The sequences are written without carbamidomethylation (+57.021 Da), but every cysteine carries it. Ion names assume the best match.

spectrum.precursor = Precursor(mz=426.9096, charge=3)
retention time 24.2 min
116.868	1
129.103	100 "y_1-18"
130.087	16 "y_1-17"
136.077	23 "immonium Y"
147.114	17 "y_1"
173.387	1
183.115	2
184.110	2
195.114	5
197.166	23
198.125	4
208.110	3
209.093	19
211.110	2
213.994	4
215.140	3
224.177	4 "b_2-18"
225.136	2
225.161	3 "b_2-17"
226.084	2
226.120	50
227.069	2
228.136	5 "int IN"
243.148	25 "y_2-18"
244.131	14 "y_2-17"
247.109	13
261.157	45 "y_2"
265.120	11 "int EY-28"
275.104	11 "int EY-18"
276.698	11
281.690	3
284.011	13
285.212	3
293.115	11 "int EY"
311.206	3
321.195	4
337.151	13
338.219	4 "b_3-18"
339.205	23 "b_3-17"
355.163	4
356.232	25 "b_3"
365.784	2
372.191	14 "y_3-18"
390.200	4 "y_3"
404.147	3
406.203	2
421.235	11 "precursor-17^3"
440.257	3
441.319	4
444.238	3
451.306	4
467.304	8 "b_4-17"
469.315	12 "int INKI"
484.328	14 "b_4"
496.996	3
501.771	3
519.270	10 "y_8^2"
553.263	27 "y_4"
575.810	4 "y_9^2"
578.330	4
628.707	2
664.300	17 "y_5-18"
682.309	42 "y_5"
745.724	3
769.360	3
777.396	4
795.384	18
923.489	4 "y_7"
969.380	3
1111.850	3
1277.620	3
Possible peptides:
  KINKIEYENK, probability 0.99
PTMs: none
Calculated mass: 1277.6980 Da
Error: +7.0 ppm
Matched intensity: 66%
Backbone bonds with an ion: 9 of 9
Protein: Sperm axonemal maintenance protein CFAP97D1 (CFAP97D1, B2RV13)
Organism: Homo sapiens
Precursor neutral mass: 1277.707 Da
Order not shown by the fragments: none

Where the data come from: Taxonomy: Homo sapiens. The protease used was trypsin. Acquired with HCD fragmentation.